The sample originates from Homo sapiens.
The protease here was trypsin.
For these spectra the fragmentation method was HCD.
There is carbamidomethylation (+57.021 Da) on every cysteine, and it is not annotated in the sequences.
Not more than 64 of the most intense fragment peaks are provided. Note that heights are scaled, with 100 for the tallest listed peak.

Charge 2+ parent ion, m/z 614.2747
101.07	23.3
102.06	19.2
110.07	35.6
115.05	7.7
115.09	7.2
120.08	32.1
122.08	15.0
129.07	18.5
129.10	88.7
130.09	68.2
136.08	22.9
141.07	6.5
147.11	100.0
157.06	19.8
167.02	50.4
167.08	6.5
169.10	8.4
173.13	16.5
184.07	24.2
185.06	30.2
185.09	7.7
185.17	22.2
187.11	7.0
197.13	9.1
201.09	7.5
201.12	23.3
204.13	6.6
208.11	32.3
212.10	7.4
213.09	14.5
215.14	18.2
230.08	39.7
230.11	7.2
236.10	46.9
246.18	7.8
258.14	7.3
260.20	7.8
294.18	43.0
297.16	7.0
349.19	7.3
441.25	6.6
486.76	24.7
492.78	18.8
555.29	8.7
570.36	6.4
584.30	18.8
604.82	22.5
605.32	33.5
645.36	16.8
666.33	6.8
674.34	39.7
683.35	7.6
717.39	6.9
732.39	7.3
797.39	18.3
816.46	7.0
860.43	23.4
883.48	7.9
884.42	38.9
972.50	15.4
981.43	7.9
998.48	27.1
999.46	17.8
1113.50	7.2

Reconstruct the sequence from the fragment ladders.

The precursor's neutral mass is 1226.535 Da, given m/z 614.2747 and charge 2+.

y series (read from the C-terminus; start 19.018, water plus a proton):
y1 147.11: +128.09 = K
y2 294.18: +147.07 = F
y3 441.25: +147.07 = F
y4 555.29: +114.04 = N
y5 683.35: +128.06 = Q
y6 797.39: +114.04 = N
y7 884.42: +87.03 = S
y8 998.48: +114.06 = N
y9 1113.50: +115.02 = possibly D
Final y -> MH+: 114.04 = N

Together the steps give N<115.02>NSNQNFFK, with each open stretch written as its mass.

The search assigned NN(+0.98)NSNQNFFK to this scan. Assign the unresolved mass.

N(+0.98) accounts for the 115.02 gap (calc. 115.027).
Whole peptide: calculated 1226.532 Da, measured 1226.535.

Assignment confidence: probable
Close rivals: N(+0.98)NNSNQNFFK, unlikely
Labelled peaks, assuming the first: 101.07 [immonium Q] | 120.08 [immonium F] | 129.10 [y(1)-H2O+] | 130.09 [y(1)-NH3+] | 147.11 [y(1)+] | 230.08 [b(2)+] | 294.18 [y(2)+] | 441.25 [y(3)+] | 555.29 [y(4)+] | 666.33 [y(5)-NH3+] | 683.35 [y(5)+] | 797.39 [y(6)+] | 884.42 [y(7)+] | 981.43 [y(8)-NH3+] | 998.48 [y(8)+] | 1113.50 [y(9)+]